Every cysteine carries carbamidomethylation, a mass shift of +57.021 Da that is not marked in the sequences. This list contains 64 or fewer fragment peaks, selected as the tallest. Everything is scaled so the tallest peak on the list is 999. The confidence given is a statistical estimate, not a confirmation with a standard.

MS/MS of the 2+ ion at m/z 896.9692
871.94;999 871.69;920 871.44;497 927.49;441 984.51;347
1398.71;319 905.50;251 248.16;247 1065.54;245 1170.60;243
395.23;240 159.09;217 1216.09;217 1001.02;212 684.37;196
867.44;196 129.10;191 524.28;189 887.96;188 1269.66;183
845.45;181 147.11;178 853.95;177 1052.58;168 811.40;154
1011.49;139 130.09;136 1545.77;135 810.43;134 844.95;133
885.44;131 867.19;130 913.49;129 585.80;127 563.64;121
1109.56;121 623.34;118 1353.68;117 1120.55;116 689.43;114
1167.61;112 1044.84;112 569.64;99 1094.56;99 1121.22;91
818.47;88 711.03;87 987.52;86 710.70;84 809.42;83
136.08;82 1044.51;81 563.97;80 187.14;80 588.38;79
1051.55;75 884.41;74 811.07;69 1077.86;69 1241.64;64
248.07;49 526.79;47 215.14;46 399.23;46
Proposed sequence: RIEGLDSNVWVEFTK (confident)
Chemical formula: C81H125N21O25
Theoretical neutral mass: 1791.9155 Da
Bond coverage: 9 of 14
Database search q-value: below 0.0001
Source protein: Kynurenine--oxoglutarate transaminase 3 (Kyat3, Q71RI9)
Annotation: 129.10 y1-18; 130.09 y1-17; 147.11 y1; 159.09 imm(W); 248.16 y2; 395.23 y3; 399.23 b3; 524.28 y4; 585.80 b10^2; 623.34 y5; 684.37 b6; 809.42 y6; 867.44 b8-18; 885.44 b8; 887.96 p-18^2; 984.51 b9; 1109.56 y9; 1170.60 b10; 1269.66 b11; 1398.71 b12; 1545.77 b13

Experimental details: The sample comes from Mus musculus. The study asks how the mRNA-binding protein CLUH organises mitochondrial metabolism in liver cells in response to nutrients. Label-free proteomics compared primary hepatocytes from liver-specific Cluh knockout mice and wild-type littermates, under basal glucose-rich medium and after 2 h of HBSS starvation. Digestion was done with trypsin. Instrument: Q Exactive, HCD.